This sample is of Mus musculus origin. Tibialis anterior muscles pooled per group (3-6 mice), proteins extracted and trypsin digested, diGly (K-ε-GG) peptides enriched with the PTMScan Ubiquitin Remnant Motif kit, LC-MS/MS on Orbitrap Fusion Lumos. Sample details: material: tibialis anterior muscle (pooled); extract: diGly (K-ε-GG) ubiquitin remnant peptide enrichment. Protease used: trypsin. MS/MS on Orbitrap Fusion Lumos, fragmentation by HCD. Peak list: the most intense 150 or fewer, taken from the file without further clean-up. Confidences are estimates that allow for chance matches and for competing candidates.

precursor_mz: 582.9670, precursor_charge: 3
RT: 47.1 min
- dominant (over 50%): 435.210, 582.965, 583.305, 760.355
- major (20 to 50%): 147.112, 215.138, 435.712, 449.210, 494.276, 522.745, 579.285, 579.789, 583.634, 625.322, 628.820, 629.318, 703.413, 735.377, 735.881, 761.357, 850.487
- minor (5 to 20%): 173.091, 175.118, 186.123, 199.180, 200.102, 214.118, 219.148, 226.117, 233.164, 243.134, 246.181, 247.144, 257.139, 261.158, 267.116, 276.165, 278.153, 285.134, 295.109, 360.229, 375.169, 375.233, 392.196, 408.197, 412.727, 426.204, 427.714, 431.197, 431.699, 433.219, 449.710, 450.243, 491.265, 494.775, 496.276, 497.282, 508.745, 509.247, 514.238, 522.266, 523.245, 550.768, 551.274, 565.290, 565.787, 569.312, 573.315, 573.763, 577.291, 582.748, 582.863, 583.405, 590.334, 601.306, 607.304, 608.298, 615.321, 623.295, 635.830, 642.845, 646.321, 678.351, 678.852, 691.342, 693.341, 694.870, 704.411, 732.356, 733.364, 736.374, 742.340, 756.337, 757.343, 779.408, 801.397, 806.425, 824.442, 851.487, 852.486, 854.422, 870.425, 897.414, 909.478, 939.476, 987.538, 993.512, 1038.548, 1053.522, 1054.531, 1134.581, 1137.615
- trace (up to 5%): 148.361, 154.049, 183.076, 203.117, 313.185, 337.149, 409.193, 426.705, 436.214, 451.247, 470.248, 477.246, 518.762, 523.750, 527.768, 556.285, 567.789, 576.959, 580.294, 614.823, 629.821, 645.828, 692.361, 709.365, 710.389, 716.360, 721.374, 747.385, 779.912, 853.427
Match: FREW(kyn)HHFLVVNMK
ID confidence: 0.90
Next best: nothing close
Calculated monoisotopic mass: 1745.8824 Da; Precursor mass error: -1.9 ppm; Share of listed intensity explained: 57%; Backbone bonds with an ion: 10 of 12; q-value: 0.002; Source protein: Phosphatidylethanolamine-binding protein 1 (Pebp1, P70296); Protein's organism: Mus musculus
Explained peaks:
147.112,y1 +K
278.153,y2 +M
392.196,y3 +N
491.265,y4 +V
590.334,y5 +V
703.413,y6 +L
850.487,y7 +F
987.538,y8 +H
494.276,y8++
433.219,b3 +FRE
623.295,b4 +W(kyn)
760.355,b5 +H
897.414,b6 +H
449.210,b6++
522.745,b7++ +F
579.285,b8++ +L
628.820,b9++ +V
678.351,b10++ +V
735.377,b11++ +N
375.169,y3-NH3
742.340,b5-H2O
732.356,a5
576.959,precursor-H2O+++
577.291,precursor-NH3+++
582.965,precursor+++
186.123,internal VN-CO
214.118,internal VN
233.164,internal FL-CO
257.139,internal HF-CO
261.158,internal FL
285.134,internal HF
313.185,internal VVN
360.229,internal FLV
449.710,b6++ M+1
494.775,y8++ M+1
523.245,b7++ M+1
523.750,b7++ M+2
579.789,b8++ M+1
580.294,b8++ M+2
583.305,precursor+++ M+1
583.634,precursor+++ M+2
629.318,b9++ M+1
629.821,b9++ M+2
678.852,b10++ M+1
704.411,y6 M+1
733.364,a5 M+1
735.881,b11++ M+1
761.357,b5 M+1
851.487,y7 M+1
852.486,y7 M+2